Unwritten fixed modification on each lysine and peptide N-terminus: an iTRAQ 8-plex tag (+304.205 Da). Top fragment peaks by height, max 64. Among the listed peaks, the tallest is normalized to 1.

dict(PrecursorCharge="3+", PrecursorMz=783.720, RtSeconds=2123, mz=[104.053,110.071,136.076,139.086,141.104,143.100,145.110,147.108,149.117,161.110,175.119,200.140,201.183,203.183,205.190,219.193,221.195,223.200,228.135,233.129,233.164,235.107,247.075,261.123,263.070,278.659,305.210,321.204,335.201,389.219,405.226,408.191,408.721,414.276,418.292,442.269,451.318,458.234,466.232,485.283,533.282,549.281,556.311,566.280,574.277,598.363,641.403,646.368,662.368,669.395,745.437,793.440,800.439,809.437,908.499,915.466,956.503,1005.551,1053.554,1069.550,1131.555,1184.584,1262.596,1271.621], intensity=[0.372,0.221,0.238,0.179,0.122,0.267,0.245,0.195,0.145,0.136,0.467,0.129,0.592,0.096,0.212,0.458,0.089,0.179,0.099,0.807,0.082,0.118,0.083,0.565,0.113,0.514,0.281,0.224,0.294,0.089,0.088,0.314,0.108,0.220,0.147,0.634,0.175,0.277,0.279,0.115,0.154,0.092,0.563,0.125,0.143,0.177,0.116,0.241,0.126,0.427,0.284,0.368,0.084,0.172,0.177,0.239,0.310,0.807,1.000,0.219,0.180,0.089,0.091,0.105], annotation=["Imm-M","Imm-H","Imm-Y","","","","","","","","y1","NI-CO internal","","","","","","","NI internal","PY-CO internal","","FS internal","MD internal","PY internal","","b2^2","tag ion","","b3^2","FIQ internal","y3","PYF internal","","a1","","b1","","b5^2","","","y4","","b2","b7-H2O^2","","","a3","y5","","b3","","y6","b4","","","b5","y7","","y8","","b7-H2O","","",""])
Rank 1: HNIMDFSM[Oxidation]PYFIQVMR
Confidence: likely
Alternatives: HNIM[Oxidation]DFSMPYFIQVMR (unlikely)
Too few site-determining ions to place the modification firmly.

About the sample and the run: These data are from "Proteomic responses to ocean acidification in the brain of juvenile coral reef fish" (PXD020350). The sample derives from Acanthochromis polyacanthus. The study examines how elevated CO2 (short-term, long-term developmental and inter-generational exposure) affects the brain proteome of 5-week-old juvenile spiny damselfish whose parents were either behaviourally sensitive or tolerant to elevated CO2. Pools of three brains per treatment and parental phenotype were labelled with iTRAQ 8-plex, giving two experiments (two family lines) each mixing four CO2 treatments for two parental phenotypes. Experimental condition: material: whole brain; time: juvenile, 5 weeks old; extract: protein, tryptic peptides, SCX fractionated; mixed channels: control and elevated CO2 (short-term, long-term, inter-generational) for sensitive and tolerant parental phenotypes. Proteolysis was carried out with trypsin. Tandem mass spectra were obtained on Q Exactive HF.